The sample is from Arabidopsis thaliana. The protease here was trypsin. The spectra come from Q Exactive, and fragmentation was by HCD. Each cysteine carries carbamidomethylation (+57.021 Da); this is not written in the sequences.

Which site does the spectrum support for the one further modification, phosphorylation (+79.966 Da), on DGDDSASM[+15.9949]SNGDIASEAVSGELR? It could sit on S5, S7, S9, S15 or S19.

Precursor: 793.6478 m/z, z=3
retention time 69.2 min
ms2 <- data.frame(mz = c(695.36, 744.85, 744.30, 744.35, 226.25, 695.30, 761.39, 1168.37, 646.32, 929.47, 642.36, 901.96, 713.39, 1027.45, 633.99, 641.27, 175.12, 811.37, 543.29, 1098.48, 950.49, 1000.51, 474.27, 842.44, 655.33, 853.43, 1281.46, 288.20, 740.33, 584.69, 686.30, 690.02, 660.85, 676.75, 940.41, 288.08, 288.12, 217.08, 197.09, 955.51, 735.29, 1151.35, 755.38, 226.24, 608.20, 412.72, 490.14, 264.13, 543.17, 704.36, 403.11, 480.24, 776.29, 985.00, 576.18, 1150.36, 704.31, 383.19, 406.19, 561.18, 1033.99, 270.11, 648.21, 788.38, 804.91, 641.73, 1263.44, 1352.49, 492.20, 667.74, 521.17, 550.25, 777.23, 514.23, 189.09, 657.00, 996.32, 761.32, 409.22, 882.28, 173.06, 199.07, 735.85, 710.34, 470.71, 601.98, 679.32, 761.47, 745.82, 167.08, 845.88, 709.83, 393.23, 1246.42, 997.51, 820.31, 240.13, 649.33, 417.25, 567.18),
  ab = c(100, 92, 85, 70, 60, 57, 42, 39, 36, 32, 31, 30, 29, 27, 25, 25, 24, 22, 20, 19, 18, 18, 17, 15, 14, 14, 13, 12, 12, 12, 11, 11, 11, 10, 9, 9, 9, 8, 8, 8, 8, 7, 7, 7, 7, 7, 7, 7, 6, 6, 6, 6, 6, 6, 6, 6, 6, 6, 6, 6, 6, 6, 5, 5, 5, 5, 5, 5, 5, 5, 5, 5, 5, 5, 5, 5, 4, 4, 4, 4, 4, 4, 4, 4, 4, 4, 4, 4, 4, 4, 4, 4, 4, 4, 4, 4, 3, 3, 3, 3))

The modification must be on S19, not on S15, to fit y5 at 641.27, y7 at 811.37 and y8 at 940.41. Ion(s) y5 at 641.27, y9 at 1027.45 and b12 at 1168.37: match for S19, no match for S9. y5 at 641.27, y9 at 1027.45 and b12 at 1168.37 will fit S19 but will not fit S7. Site: S19. Peptide: DGDDSASM[+15.9949]SNGDIASEAVS[+79.9663]GELR.

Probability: 0.99
Peak assignments: b2 = 173.06, y1 = 175.12, internal-ASE-H2O = 270.11, b3 = 288.08, internal-ASE = 288.12, y2 = 288.20, b4 = 403.11, y7²⁺ = 406.19, y3 = 417.25, y8²⁺ = 470.71, y4 = 474.27, b5 = 490.14, y9²⁺ = 514.23, b6-H2O = 543.17, y5-H3PO4 = 543.29, b6 = 561.18, y5 = 641.27, y6-H3PO4 = 642.36, b7 = 648.21, y7-H3PO4 = 713.39, y6 = 740.33, b8-H2O = 777.23, y7 = 811.37, y8-H3PO4 = 842.44, b9 = 882.28, y9-H3PO4 = 929.47, y8 = 940.41, b10 = 996.32, y10-H3PO4 = 1000.51, y9 = 1027.45, y10 = 1098.48, b12-H2O = 1150.36, b12-NH3 = 1151.35, b12 = 1168.37, b13-H2O = 1263.44, b13 = 1281.46, b14 = 1352.49